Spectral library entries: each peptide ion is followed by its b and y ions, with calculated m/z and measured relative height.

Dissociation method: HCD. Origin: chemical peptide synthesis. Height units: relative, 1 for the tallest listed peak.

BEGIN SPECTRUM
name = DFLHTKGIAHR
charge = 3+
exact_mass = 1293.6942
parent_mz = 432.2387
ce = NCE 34
m/z, RA, Ion
156.593, 0.07, y2(2+)
175.119, 0.82, y1
192.111, 0.13, y3(2+)
248.653, 0.05, y4(2+)
263.103, 0.44, b2
277.164, 0.08, y5(2+)
312.178, 0.29, y2
341.211, 0.09, y6(2+)
376.187, 0.03, b3
383.215, 0.95, y3
391.735, 0.23, y7(2+)
400.208, 0.02, b7(2+)
456.751, 0.01, b8(2+)
460.265, 1.00, y8(2+)
496.299, 0.14, y4
513.246, 0.05, b4
516.807, 0.54, y9(2+)
553.320, 0.67, y5
560.799, 0.01, b10(2+)
590.341, 0.06, y10(2+)
614.293, 0.04, b5
681.415, 0.27, y6
742.388, 0.01, b6
782.463, 0.41, y7
799.410, 0.05, b7
END SPECTRUM

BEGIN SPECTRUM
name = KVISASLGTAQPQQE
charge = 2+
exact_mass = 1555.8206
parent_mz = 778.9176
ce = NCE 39
m/z, RA, Ion
148.060, 0.59, y1
228.171, 0.14, b2
276.119, 0.90, y2
341.255, 0.45, b3
404.178, 0.14, y3
428.287, 0.17, b4
499.324, 0.31, b5
501.230, 1.00, y4
586.356, 0.34, b6
699.440, 0.34, b7
756.461, 0.17, b8
857.509, 0.28, b9
928.546, 0.24, b10
1056.605, 0.24, b11
END SPECTRUM

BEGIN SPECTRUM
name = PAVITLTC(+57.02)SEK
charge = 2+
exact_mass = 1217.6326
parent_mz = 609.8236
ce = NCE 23
m/z, RA, Ion
147.113, 0.04, y1
169.097, 0.71, b2
268.166, 0.88, b3
276.155, 0.02, y2
363.187, 0.04, y3
381.250, 0.41, b4
482.297, 0.15, b5
523.218, 0.10, y4
525.779, 0.04, y9(2+)
561.297, 0.01, y10(2+)
595.381, 0.09, b6
624.266, 0.33, y5
696.429, 0.03, b7
737.350, 0.30, y6
838.398, 1.00, y7
951.482, 0.82, y8
1050.550, 0.60, y9
1072.534, 0.02, b10
1121.587, 0.18, y10
END SPECTRUM

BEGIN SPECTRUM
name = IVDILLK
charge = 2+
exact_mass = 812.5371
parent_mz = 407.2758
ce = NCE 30
m/z, RA, Ion
147.113, 0.12, y1
213.160, 0.17, b2
260.197, 0.31, y2
328.187, 0.21, b3
373.281, 0.19, y3
441.271, 0.17, b4
486.365, 0.19, y4
554.355, 0.04, b5
601.392, 1.00, y5
700.460, 0.75, y6
END SPECTRUM

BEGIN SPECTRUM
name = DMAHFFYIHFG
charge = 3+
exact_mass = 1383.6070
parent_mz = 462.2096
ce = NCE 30
m/z, RA, Ion
223.108, 0.41, y2
247.075, 0.13, b2
360.167, 1.00, y3
455.171, 0.09, b4
473.251, 0.38, y4
534.259, 0.46, y8(2+)
569.777, 0.41, y9(2+)
602.239, 0.12, b5
636.314, 0.42, y5
749.308, 0.13, b6
783.382, 0.26, y6
930.451, 0.32, y7
END SPECTRUM